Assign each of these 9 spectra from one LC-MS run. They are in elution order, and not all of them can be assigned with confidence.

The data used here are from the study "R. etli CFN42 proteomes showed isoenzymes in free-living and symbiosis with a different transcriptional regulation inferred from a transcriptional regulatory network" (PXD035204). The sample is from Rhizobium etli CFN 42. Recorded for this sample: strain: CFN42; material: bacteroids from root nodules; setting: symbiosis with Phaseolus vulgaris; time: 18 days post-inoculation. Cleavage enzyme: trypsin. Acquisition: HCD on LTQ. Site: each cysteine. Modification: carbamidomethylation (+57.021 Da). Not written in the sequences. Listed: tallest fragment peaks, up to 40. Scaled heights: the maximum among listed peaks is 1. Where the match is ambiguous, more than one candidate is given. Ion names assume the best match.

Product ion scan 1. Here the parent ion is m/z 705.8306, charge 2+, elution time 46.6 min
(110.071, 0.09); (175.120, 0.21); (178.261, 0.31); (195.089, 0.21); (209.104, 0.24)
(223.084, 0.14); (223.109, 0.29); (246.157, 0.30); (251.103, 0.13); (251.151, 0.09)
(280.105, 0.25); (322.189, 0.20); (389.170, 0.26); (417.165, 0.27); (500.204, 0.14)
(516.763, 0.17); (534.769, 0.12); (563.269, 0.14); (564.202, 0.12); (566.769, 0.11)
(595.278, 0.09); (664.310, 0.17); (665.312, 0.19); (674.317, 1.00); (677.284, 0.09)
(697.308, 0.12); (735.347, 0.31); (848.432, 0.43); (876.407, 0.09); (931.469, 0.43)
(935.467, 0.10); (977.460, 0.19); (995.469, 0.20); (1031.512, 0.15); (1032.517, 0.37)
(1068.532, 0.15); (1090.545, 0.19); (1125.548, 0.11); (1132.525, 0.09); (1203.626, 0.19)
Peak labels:
- 175.120: y1 +R
- 1031.512: y10
- 251.103: b2 +SY
- 223.109: a2
- 697.308: precursor-NH3²⁺
Sequences that fit: {"SYEPSQTASEGVR": "90%"}
Modified residues: none | Cleavages seen: 3 of 12

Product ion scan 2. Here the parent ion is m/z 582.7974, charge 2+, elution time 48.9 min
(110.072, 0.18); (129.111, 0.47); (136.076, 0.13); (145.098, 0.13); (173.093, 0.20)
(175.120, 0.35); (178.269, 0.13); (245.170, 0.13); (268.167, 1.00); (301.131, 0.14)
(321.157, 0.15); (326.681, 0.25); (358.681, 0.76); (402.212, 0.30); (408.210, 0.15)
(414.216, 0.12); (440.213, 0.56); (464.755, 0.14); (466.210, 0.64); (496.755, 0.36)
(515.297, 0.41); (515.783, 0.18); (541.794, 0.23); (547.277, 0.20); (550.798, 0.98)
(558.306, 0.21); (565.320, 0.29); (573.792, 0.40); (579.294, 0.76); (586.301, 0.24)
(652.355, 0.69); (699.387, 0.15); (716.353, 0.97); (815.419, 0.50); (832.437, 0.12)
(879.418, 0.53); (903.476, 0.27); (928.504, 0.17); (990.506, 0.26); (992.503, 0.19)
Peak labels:
- 175.120: y1 +R
- 466.210: y4 +SM[+15.9949]G
- 579.294: y5 +L
- 716.353: y6 +H
- 358.681: y6²⁺
- 879.418: y7 +Y
- 440.213: y7²⁺
- 992.503: y8 +L
- 496.755: y8²⁺
- 547.277: y9²⁺ +T
- 173.093: b2 +AT
- 586.301: b5 +LYH
- 699.387: b6 +L
- 402.212: y4-CH4SO
- 515.297: y5-CH4SO
- 652.355: y6-CH4SO
- 326.681: y6-CH4SO²⁺
- 815.419: y7-CH4SO
- 408.210: y7-CH4SO²⁺
- 928.504: y8-CH4SO
- 464.755: y8-CH4SO²⁺
- 268.167: b3-H2O
- 145.098: a2
- 558.306: a5
- 550.798: precursor-CH4SO²⁺
- 573.792: precursor-H2O²⁺
- 301.131: internal YH
- 414.216: internal LYH
- 110.072: H immonium
- 136.076: Y immonium
Sequences that fit: {"ATLYHLSM[+15.9949]GR": "99%"}
Modified residues: oxidation on M8 | Cleavages seen: 7 of 9

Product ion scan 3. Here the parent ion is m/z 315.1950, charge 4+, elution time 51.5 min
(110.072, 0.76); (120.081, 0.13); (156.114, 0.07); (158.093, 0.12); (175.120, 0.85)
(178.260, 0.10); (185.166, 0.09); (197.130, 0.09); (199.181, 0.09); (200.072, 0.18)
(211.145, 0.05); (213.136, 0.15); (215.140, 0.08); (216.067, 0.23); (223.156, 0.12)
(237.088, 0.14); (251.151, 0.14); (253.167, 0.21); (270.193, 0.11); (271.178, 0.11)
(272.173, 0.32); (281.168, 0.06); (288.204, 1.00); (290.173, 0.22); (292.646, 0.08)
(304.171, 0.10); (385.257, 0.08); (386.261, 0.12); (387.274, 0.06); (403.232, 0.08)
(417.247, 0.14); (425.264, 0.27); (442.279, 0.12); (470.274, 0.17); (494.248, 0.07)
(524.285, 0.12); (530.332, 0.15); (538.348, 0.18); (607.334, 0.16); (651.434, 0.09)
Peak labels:
- 175.120: y1 +R
- 288.204: y2 +L
- 425.264: y3 +H
- 213.136: y3²⁺
- 538.348: y4 +I
- 651.434: y5 +L
- 270.193: b2 +LR
- 470.274: b4 +AE
- 607.334: b5 +H
- 304.171: b5²⁺
- 158.093: y1-NH3
- 271.178: y2-NH3
- 253.167: b2-NH3
- 442.279: a4
- 223.156: internal HL-CO
- 251.151: internal HL
- 494.248: internal RAEH
- 110.072: H immonium
Sequences that fit: {"LRAEHLIHLR": "60%", "LRAEHLLHLR": "40%"}

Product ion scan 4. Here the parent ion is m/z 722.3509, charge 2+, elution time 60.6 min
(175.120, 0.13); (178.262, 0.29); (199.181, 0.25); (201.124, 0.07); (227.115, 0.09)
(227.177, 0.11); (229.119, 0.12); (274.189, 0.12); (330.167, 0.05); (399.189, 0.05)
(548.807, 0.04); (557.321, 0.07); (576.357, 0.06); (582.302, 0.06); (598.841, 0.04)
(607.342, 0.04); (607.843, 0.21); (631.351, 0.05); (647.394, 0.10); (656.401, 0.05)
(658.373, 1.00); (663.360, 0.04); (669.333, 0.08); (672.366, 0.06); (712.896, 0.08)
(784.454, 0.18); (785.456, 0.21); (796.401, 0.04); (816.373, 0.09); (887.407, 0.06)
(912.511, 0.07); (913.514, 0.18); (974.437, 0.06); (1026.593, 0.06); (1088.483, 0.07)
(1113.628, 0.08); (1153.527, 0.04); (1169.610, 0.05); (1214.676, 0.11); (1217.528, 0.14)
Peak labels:
- 227.115: y2 +HA
- 582.302: y7
- 669.333: y8 +S
- 816.373: y9 +M[+15.9949]
- 887.407: y10 +A
- 974.437: y11 +S
- 1088.483: y12 +N
- 1217.528: y13 +E
- 227.177: b2 +LI
- 1153.527: y13-CH4SO
- 199.181: a2
Sequences that fit: {"LIENSAM[+15.9949]SGAGAVHA": "99%"}
Modified residues: oxidation on M7 | Cleavages seen: 8 of 14

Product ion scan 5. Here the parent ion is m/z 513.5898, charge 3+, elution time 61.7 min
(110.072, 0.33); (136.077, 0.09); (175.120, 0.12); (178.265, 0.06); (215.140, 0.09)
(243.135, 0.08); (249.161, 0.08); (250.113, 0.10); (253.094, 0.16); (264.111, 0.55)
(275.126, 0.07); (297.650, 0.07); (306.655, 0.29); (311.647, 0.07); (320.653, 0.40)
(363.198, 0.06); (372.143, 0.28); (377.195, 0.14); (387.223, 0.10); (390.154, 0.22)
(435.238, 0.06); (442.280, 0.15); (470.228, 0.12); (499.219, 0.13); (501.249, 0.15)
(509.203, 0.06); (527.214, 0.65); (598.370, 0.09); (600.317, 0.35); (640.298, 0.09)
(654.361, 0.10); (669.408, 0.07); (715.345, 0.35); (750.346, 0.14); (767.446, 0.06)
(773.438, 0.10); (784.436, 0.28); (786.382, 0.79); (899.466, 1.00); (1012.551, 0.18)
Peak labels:
- 175.120: y1 +R
- 501.249: y3 +YY
- 600.317: y4 +V
- 715.345: y5 +D
- 786.382: y6 +A
- 899.466: y7 +L
- 1012.551: y8 +I
- 253.094: b2 +HD
- 390.154: b3 +H
- 527.214: b4 +H
- 264.111: b4²⁺
- 640.298: b5 +I
- 320.653: b5²⁺
- 377.195: b6²⁺ +L
- 470.228: b8²⁺ +AD
- 372.143: b3-H2O
- 509.203: b4-H2O
- 311.647: b5-H2O²⁺
- 499.219: a4
- 275.126: internal HH
- 110.072: H immonium
- 136.077: Y immonium
Sequences that fit: {"HDHHILADVYYR": "99%"}
Modified residues: none | Cleavages seen: 9 of 11

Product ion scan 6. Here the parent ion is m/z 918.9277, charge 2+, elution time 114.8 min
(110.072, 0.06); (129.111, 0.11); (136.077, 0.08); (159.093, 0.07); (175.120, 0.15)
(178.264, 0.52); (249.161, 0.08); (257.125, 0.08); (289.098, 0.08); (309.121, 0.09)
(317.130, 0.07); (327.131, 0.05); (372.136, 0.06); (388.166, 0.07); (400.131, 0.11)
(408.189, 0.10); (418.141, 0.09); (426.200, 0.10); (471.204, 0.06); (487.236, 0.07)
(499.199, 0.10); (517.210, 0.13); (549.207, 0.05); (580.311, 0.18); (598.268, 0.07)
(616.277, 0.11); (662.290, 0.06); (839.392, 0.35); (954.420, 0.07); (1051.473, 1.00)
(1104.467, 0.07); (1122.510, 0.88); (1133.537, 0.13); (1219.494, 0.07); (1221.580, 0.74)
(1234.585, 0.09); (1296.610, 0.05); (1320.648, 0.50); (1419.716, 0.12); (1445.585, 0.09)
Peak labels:
- 175.120: y1 +R
- 580.311: y4 +YLE
- 839.392: y7 +GSD
- 954.420: y8 +D
- 1051.473: y9 +P
- 1122.510: y10 +A
- 1221.580: y11 +V
- 1320.648: y12 +V
- 1419.716: y13 +V
- 418.141: b4
- 517.210: b5 +V
- 616.277: b6 +V
- 400.131: b4-H2O
- 499.199: b5-H2O
- 598.268: b6-H2O
- 289.098: internal AGC
- 317.130: internal GCV
- 388.166: internal AGCV
- 136.077: Y immonium
Sequences that fit: {"EAGCVVVAPDGSDYLER": "99%"}
Modified residues: only the fixed ones | Cleavages seen: 9 of 16

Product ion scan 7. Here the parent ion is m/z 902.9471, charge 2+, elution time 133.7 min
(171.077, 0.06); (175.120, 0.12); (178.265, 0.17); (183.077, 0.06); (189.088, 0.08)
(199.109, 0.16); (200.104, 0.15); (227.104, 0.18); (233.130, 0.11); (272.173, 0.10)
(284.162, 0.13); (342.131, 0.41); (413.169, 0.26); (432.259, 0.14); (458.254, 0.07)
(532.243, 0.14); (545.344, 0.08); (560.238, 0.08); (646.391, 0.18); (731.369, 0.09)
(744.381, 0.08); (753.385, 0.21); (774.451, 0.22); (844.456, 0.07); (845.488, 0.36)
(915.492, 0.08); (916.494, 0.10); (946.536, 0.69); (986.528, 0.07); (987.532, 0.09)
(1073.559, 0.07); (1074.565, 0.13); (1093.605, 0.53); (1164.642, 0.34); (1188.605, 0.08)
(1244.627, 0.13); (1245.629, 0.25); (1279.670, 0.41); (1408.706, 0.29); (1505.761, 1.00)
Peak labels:
- 175.120: y1 +R
- 272.173: y2 +P
- 458.254: y3 +W
- 731.369: y5 +CI
- 844.456: y6 +I
- 915.492: y7 +A
- 986.528: y8 +A
- 1073.559: y9 +S
- 1244.627: y11 +GN
- 200.104: b2 +AQ
- 183.077: b2-NH3
Sequences that fit: {"AQTPYGNSAAICIWPR": "90%"}
Modified residues: only the fixed ones | Cleavages seen: 10 of 15

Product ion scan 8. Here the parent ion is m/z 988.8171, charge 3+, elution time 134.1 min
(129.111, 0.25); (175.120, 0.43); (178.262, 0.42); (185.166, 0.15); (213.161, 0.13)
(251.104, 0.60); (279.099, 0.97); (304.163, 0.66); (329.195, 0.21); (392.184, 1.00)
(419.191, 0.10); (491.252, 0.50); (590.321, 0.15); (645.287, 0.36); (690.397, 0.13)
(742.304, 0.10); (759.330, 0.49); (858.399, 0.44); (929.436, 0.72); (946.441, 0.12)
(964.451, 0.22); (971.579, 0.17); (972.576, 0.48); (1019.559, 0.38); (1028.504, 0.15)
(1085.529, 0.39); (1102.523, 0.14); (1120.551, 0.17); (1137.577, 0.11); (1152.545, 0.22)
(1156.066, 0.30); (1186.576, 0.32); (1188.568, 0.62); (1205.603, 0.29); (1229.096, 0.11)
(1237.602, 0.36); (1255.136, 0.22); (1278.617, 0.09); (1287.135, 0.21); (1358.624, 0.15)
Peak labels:
- 175.120: y1 +R
- 304.163: y2 +E
- 419.191: y3 +D
- 645.287: y5 +PE
- 759.330: y6 +N
- 858.399: y7 +V
- 929.436: y8 +A
- 1028.504: y9 +V
- 1085.529: y10 +G
- 1186.576: y11 +T
- 1358.624: y13 +GD
- 1152.545: y21²⁺
- 1237.602: y23²⁺ +VA
- 1287.135: y24²⁺ +V
- 279.099: b2 +DY
- 392.184: b3 +I
- 491.252: b4 +V
- 590.321: b5 +V
- 1019.559: b9
- 742.304: y6-NH3
- 964.451: y18-H2O²⁺
- 1120.551: y21-CH4SO²⁺
- 1205.603: y23-CH4SO²⁺
- 1229.096: y23-NH3²⁺
- 1255.136: y24-CH4SO²⁺
- 1278.617: y24-NH3²⁺
- 251.104: a2
- 185.166: internal IV-CO
- 213.161: internal IV
Sequences that fit: {"DYIVVATTRPETM[+15.9949]LGDTGVAVNPEDER": "99%"}
Modified residues: oxidation on M13 | Cleavages seen: 17 of 26

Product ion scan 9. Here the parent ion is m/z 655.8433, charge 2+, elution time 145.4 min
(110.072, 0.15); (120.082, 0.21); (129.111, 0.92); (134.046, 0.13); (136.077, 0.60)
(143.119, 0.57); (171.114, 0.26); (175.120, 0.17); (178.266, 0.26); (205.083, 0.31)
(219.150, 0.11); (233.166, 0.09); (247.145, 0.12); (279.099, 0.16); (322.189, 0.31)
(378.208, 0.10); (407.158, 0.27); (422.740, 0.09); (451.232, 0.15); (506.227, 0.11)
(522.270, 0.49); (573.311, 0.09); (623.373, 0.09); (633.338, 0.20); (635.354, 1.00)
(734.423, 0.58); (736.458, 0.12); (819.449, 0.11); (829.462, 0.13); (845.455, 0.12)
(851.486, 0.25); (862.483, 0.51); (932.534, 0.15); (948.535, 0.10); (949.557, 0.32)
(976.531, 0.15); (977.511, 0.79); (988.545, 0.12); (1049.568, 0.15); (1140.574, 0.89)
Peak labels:
- 175.120: y1 +R
- 322.189: y2 +F
- 451.232: y3 +E
- 522.270: y4 +A
- 635.354: y5 +I
- 734.423: y6 +V
- 862.483: y7 +Q
- 977.511: y8 +D
- 1140.574: y9 +Y
- 171.114: b2 +AV
- 845.455: y7-NH3
- 422.740: y7-H2O²⁺
- 143.119: a2
- 279.099: internal YD
- 407.158: internal YDQ
- 506.227: internal VYDQ
- 120.082: F immonium
- 136.077: Y immonium
Sequences that fit: {"AVYDQVIAEFR": "99%"}
Modified residues: none | Cleavages seen: 9 of 10